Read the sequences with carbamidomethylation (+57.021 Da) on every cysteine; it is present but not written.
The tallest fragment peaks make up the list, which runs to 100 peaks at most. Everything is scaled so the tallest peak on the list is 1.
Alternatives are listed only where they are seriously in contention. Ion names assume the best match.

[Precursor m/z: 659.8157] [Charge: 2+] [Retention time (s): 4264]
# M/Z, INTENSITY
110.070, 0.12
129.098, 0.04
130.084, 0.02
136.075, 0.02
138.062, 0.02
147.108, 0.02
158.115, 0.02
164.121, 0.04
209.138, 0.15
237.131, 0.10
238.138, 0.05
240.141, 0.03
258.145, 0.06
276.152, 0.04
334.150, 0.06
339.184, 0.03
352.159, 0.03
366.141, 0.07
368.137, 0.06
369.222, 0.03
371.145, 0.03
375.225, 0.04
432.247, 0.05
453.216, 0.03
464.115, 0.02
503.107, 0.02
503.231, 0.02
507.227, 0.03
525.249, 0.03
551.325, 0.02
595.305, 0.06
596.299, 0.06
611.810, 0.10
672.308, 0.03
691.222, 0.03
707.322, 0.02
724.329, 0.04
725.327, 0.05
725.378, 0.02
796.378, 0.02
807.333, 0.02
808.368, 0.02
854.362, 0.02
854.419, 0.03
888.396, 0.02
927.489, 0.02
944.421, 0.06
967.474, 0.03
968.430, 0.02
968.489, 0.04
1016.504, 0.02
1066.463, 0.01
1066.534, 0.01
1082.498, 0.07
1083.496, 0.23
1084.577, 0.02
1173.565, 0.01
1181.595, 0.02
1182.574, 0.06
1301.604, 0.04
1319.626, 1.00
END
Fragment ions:
y2 +EK 276.15
y3 +V 375.23
y4 +G 432.25
y5 +Y 595.31
y9 967.47
y10 +D 1082.50
b2 +HV 237.13
b3 +D 352.16
b4 +T 453.22
b7 +AAE 724.33
b9 +YG 944.42
y1-NH3 130.08
y2-H2O 258.15
y6-NH3 707.32
b3-H2O 334.15
a2 209.14
H immonium 110.07
Y immonium 136.08
Rank 1: HVDTAAEYGVEK
Match probability: 99%
Lower-ranked matches: -
Molecular formula: C57H87N15O21; Calculated mass: 1317.6201 Da; Precursor mass error: -2.5 ppm; Explained intensity: 29%; Bond coverage: 7 of 11; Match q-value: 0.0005

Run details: Recorded for this sample: organism: Hordeum vulgare; material: seed embryo; extract: phosphopeptide enrichment (HAMMOC). Proteolytic enzyme: trypsin. Instrument = TripleTOF 5600.